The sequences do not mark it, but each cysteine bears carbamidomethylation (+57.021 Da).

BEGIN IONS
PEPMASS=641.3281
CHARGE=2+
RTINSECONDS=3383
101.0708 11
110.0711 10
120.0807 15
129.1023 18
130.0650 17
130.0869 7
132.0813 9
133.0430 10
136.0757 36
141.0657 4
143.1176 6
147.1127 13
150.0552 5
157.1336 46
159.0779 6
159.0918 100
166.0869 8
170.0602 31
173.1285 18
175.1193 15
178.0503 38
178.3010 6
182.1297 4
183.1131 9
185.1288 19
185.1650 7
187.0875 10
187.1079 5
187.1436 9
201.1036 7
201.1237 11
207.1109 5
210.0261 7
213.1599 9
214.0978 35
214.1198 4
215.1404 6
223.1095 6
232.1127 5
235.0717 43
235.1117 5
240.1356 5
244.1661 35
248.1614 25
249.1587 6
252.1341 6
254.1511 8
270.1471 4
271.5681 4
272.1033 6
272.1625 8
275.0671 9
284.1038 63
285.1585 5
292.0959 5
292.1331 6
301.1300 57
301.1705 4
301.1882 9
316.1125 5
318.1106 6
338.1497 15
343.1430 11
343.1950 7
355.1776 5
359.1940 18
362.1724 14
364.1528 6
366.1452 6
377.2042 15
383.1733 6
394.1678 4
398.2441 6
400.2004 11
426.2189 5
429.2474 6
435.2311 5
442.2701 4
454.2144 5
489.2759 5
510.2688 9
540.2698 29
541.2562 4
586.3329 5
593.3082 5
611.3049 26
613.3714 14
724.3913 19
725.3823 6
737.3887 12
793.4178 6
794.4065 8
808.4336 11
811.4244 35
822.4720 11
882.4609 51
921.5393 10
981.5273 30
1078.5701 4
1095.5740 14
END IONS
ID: WNVASLAYETK
Confidence in the match: 0.99
Lower-ranked matches: none in contention
Modifications: none; Formula: C59H88N14O18; Precursor error: +1.2 ppm; Matched intensity: 54%; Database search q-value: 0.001; Cleavage: one end was not made by the enzyme; Residues whose order the peaks leave open: none
Interpreted peaks:
129.1023 y1-H2O
130.0869 y1-NH3
136.0757 Y immonium
141.0657 int. AS-H2O
147.1127 y1
157.1336 int. LA-CO
159.0779 int. AS
159.0918 W immonium
173.1285 int. SL-CO
183.1131 int. SL-H2O
185.1288 int. LA
201.1237 int. SL
214.1198 int. NV
248.1614 y2
254.1511 int. ASL-H2O
272.1625 int. ASL
284.1038 b2-NH3
285.1585 int. NVA
301.1300 b2
359.1940 y3-H2O
364.1528 int. AYE
377.2042 y3
383.1733 b3-NH3
400.2004 b3
454.2144 b4-NH3
540.2698 y4
611.3049 y5
724.3913 y6
793.4178 y7-H2O
794.4065 y7-NH3
811.4244 y7
882.4609 y8
981.5273 y9
1095.5740 y10

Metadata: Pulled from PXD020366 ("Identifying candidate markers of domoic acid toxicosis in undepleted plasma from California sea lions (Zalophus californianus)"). Sample origin: Zalophus californianus. Recorded for this sample: material: plasma, undepleted. For digestion, trypsin was used. Mass spectrometer used: Orbitrap Fusion Lumos.